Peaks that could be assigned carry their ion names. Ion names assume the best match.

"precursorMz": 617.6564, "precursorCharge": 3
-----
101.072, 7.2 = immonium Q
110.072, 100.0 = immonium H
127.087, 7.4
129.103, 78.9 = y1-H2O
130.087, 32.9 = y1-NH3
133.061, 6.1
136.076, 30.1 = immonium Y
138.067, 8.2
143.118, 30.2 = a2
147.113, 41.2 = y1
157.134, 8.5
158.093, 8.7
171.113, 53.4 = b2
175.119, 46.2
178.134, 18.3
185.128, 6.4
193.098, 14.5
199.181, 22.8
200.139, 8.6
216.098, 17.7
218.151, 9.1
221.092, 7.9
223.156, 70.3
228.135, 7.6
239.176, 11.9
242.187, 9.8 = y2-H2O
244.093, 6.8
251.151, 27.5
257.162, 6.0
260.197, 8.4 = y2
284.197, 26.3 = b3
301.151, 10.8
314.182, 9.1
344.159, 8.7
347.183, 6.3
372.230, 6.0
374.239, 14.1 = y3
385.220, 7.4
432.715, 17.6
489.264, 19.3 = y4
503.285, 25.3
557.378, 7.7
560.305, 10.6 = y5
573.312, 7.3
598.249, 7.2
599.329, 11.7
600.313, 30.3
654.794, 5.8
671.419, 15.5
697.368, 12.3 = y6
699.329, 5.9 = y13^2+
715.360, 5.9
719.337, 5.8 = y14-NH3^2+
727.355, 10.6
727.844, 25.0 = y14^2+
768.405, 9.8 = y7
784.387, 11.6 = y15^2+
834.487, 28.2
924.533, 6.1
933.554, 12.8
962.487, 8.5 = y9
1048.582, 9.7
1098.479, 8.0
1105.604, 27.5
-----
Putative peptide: VAIIGYGSQGHAHAN(deam)NLK
Est. probability: 90%
Close rivals: VAIIGYGSQGHAHANN(deam)LK [5%]
The fragments leave the site open.
Molecular formula: C81H127N25O25
Error: +2.1 ppm
Precursor neutral mass: 1849.947 Da
Residues whose order the peaks leave open: V1-A2, Y6-Q9, G10-H11

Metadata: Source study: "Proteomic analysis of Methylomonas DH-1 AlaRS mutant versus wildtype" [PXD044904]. The sample derives from Methylomonas sp. Proteolysis: trypsin. Recorded with HCD fragmentation (instrument: Q Exactive Plus).